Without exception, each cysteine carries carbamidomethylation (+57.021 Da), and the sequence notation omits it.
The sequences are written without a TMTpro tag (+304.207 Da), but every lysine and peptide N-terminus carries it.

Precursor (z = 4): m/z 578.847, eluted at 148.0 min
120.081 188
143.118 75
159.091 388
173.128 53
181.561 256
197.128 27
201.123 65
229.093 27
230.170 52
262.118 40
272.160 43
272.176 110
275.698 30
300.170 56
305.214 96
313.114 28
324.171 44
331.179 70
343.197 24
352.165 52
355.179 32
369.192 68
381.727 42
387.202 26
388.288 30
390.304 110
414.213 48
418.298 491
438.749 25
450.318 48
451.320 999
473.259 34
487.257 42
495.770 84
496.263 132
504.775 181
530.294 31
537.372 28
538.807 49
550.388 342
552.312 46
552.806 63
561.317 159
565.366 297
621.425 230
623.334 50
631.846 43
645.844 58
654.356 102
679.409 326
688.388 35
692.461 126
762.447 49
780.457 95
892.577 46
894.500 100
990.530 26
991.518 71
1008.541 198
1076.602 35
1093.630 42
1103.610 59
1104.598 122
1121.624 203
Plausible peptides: {"IFNTNNLWISLAAVK": "99%"}
PTMs: only the fixed ones
Calculated monoisotopic mass: 2311.3549 Da
Backbone bonds with an ion: 12 of 14
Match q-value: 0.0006
From protein: UTP--glucose-1-phosphate uridylyltransferase (UGP2, Q16851)
Residues: 326-340
Protein's organism: Homo sapiens
Observed mass: 2311.359 Da
Stretches of unproven order: W8-I9, S10-L11
Peaks accounted for:
120.081 188 immonium F
143.118 75 unassigned
159.091 388 immonium W
173.128 53 internal IS-CO
181.561 256 unassigned
197.128 27 unassigned
201.123 65 internal IS
229.093 27 internal NN
230.170 52 unassigned
262.118 40 internal FN
272.160 43 internal SLA
272.176 110 internal LW-CO
275.698 30 y(2)++
300.170 56 internal LW
305.214 96 intact tag
313.114 28 unassigned
324.171 44 unassigned
331.179 70 unassigned
343.197 24 internal SLAA
352.165 52 unassigned
355.179 32 unassigned
369.192 68 internal WIS-H2O
381.727 42 unassigned
387.202 26 internal WIS
388.288 30 unassigned
390.304 110 a(1)
414.213 48 internal NLW
418.298 491 b(1)
438.749 25 unassigned
450.318 48 unassigned
451.320 999 y(1)
473.259 34 unassigned
487.257 42 unassigned
495.770 84 unassigned
496.263 132 unassigned
504.775 181 unassigned
530.294 31 unassigned
537.372 28 a(2)
538.807 49 unassigned
550.388 342 y(2)
552.312 46 unassigned
552.806 63 unassigned
561.317 159 unassigned
565.366 297 b(2)
621.425 230 y(3)
623.334 50 unassigned
631.846 43 unassigned
645.844 58 unassigned
654.356 102 unassigned
679.409 326 b(3)
688.388 35 unassigned
692.461 126 y(4)
762.447 49 b(4)-H2O
780.457 95 b(4)
892.577 46 y(6)
894.500 100 b(5)
990.530 26 b(6)-H2O
991.518 71 b(6)-NH3
1008.541 198 b(6)
1076.602 35 unassigned
1093.630 42 a(7)
1103.610 59 b(7)-H2O
1104.598 122 b(7)-NH3
1121.624 203 b(7)

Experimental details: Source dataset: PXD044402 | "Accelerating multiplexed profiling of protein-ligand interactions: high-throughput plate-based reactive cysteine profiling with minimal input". This one is from Homo sapiens. Sample conditions: strain: HEK293T; material: cell lysate; extract: DBIA-labelled cysteine peptides, streptavidin enrichment. Digestion protease: trypsin. Acquired on Orbitrap Eclipse with HCD.